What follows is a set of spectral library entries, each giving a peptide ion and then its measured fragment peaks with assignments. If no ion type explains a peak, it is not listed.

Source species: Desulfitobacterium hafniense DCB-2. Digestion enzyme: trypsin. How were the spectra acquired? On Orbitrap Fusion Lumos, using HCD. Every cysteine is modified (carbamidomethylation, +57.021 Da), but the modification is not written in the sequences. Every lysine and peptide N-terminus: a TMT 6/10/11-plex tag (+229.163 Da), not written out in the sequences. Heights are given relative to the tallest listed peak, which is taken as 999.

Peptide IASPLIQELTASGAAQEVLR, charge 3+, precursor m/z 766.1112
101.071|49 (imm Q)
175.120|132 (y1)
230.115|50 (int(QE-CO))
230.171|47 (tag ion)
240.099|58 (int(QE-H2O))
242.151|81 (int(IQ))
258.110|173 (int(QE))
288.204|42 (y2)
343.256|63 (b1)
371.194|51 (int(IQE))
387.273|66 (y3)
414.294|103 (b2)
483.315|103 (b3-H2O)
501.326|290 (b3)
644.375|53 (y5)
683.468|144 (a5)
711.463|999 (b5)
715.412|102 (y6)
786.449|83 (y7)
796.553|84 (a6)
824.548|459 (b6)
843.471|279 (y8)
930.503|339 (y9)
952.606|121 (b7)
1001.540|236 (y10)
1081.649|93 (b8)
1102.588|274 (y11)
1215.672|90 (y12)
1344.715|42 (y13)
Confidence: almost certain, 99%

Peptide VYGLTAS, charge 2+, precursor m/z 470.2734
106.050|109 (y1)
136.076|44 (imm Y)
145.098|95 (int(TA-CO))
159.077|97 (y2-H2O)
173.092|57 (int(TA))
177.087|96 (y2)
197.129|22 (int(LT-H2O))
215.140|14 (int(LT))
230.171|285 (tag ion)
260.125|31 (y3-H2O)
301.245|159 (a1)
329.240|313 (b1)
464.309|32 (a2)
492.304|230 (b2)
521.330|45 (a3)
549.326|999 (b3)
634.415|228 (a4)
662.410|336 (b4)
735.463|37 (a5)
745.447|241 (b5-H2O)
763.458|78 (b5)
Confidence: almost certain, 99%